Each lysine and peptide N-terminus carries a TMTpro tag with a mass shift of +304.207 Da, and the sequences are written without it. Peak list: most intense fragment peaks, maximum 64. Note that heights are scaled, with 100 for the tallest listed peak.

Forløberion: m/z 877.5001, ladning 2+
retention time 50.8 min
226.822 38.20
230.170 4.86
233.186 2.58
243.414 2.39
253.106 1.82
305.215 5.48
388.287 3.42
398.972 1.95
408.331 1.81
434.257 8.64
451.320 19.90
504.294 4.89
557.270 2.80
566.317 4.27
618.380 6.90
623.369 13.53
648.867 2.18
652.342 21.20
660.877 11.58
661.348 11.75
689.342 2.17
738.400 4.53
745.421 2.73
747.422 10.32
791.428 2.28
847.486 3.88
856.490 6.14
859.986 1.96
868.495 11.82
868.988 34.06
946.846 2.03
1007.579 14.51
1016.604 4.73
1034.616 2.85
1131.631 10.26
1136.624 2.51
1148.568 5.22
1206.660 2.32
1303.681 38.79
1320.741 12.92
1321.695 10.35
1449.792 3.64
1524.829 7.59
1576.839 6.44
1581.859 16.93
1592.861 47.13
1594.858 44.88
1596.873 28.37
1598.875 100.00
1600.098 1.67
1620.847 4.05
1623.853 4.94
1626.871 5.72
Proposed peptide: EALELRDGDK
Confidence: 0.99
Monoisotopic mass: 1752.9867 Da
Mass error: -0.6 ppm
Explained intensity: 38%
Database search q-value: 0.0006
Measured neutral mass: 1752.986 Da
Fragment ions: intact tag = 305.215 | b1 = 434.257 | y1 = 451.320 | y6++ = 504.294 | b7++ = 566.317 | b3 = 618.380 | y3 = 623.369 | b9++ = 652.342 | y9++ = 660.877 | y4 = 738.400 | b4 = 747.422 | prec-H2O++ = 868.495 | prec-NH3++ = 868.988 | y6 = 1007.579 | b6 = 1016.604 | b7 = 1131.631 | y7 = 1136.624 | b9 = 1303.681 | y9 = 1320.741

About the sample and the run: The peptides result from digestion with trypsin. The measurements were made on Orbitrap Fusion Lumos.